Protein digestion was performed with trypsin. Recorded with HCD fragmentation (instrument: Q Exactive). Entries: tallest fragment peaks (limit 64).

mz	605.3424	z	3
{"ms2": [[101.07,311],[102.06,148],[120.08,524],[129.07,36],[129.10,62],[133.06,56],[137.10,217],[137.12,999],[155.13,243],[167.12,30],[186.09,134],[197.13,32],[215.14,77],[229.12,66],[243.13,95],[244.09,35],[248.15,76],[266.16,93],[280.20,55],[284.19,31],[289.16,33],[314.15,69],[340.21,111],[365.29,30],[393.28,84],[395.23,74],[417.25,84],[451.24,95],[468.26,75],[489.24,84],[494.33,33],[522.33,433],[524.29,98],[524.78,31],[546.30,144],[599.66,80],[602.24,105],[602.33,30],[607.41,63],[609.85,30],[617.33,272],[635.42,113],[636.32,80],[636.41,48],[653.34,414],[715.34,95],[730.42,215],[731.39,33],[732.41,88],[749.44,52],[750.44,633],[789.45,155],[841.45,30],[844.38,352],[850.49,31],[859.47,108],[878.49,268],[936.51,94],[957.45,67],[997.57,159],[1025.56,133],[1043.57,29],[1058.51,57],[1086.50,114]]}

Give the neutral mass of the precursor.
Neutral mass: 1813.005 Da; formula: (m/z − 1.00728) × 3.

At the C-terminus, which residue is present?
Residue: lysine (K).

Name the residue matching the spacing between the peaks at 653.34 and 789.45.
The spacing of 136.11 matches lysine (K) with a heavy SILAC label, whose residue mass is 136.11.

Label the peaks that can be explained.
155.13 [y1], 340.21 [y3], 468.26 [y4], 653.34 [y6], 789.45 [y7], 395.23 [y7(2+)], 280.20 [b2], 393.28 [b3], 522.33 [b4], 750.44 [b6], 878.49 [b7], 1025.56 [b8], 609.85 [b10(2+)], 137.12 [y1-H2O], 266.16 [y2-NH3], 451.24 [y4-NH3], 636.32 [y6-NH3], 365.29 [a3], 494.33 [a4], 997.57 [a8], 599.66 [prec-NH3(3+)], 186.09 [internal GQ], 215.14 [internal LE-CO], 229.12 [internal LD], 243.13 [internal LE], 244.09 [internal DQ], 284.19 [internal FK[Label:13C(6)15N(2)]], 314.15 [internal GQQ], 101.07 [immonium Q], 102.06 [immonium E], 120.08 [immonium F]

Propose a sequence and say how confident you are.
R[Label:13C(6)15N(4)]ILELDQFK[Label:13C(6)15N(2)]GQQGQK[Label:13C(6)15N(2)], 99%

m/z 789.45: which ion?
m/z 789.45 is y7: the last 7 residues (KGQQGQK), charge 1+.